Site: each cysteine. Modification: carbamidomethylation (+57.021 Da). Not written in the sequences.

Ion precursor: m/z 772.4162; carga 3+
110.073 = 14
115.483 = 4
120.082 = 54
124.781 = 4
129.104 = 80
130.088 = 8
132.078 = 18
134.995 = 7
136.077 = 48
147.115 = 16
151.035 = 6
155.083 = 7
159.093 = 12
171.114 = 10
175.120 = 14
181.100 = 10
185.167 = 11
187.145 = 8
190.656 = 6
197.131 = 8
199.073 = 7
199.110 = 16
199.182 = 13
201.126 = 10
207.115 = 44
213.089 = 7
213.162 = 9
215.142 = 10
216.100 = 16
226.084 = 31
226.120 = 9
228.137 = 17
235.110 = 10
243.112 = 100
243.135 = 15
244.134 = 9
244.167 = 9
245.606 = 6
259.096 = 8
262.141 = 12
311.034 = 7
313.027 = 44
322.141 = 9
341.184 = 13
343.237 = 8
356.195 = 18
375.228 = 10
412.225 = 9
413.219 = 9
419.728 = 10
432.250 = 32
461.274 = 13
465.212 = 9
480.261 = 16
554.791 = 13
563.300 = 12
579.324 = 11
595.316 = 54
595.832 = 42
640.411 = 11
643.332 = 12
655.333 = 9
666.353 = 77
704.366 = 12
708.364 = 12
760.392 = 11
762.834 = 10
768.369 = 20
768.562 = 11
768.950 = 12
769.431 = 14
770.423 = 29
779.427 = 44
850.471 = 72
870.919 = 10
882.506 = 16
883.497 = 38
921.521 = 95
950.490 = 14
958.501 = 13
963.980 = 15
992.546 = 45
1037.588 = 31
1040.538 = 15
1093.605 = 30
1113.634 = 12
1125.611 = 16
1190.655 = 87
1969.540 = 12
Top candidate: [Acetyl]-LNVMRIINEPTAAAIAYGLDK
ID confidence: very likely
Modified residues: acetylation on the N-terminus | Formula: C103H171N27O31S | Bonds covered: 14 of 20 | Source protein: Endoplasmic reticulum chaperone BiP (HSPA5, P11021) | Protein positions: 193-213 | Observed mass: 2314.227 Da
Fragment assignments: y1 +K at 147.115; y2 +D at 262.141; y3 +L at 375.228; y4 +G at 432.250; y5 +Y at 595.316; y6 +A at 666.353; y7 +I at 779.427; y8 +A at 850.471; y9 +A at 921.521; y10 +A at 992.546; y11 +T at 1093.605; y12 +P at 1190.655; y12^2 at 595.832; b6 at 769.431; b7 +I at 882.506; b9 +NE at 1125.611; b9^2 at 563.300; y1-H2O at 129.104; y1-NH3 at 130.088; y2-H2O at 244.134; y14-H2O^2 at 708.364; b9-NH3^2 at 554.791; b14-NH3^2 at 760.392; int GL at 171.114; int PT-H2O at 181.100; int PT at 199.110; int AY-CO at 207.115; int IN at 228.137; int AY at 235.110; int PTAA at 341.184; int PTAAA at 412.225; immonium Y at 136.077

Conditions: Sample origin: Homo sapiens. Fragmentation = HCD.